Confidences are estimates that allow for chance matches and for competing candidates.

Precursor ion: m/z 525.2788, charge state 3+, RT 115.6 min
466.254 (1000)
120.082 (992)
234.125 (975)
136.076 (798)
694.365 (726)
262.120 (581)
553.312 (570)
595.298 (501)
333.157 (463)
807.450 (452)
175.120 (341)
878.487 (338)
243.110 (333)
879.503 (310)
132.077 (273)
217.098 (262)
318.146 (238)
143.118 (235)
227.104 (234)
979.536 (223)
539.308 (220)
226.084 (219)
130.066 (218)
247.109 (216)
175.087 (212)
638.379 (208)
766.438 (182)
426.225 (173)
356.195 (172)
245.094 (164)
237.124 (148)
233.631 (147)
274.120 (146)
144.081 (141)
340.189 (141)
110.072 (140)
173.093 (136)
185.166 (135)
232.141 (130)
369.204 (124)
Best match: NFAVYTALVEPHGR, firm, 99%
PTMs: none; Theoretical neutral mass: 1572.8049 Da; Precursor error: +6.2 ppm; Bonds covered: 10 of 13; Organism: Homo sapiens; Stretches of unproven order: N1-F2, V4-T6
Ion assignments:
  175.12 y1 +R
  232.14 y2 +G
  369.20 y3 +H
  466.25 y4 +P
  233.63 y4++
  694.37 y6 +VE
  807.45 y7 +L
  878.49 y8 +A
  262.12 b2 +NF
  333.16 b3 +A
  979.54 b9
  245.09 b2-NH3
  234.13 a2
  173.09 TA internal
  227.10 EP internal
  110.07 Imm-H
  120.08 Imm-F
  136.08 Imm-Y

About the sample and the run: The sample analysed here came from Homo sapiens. Fragmentation = HCD.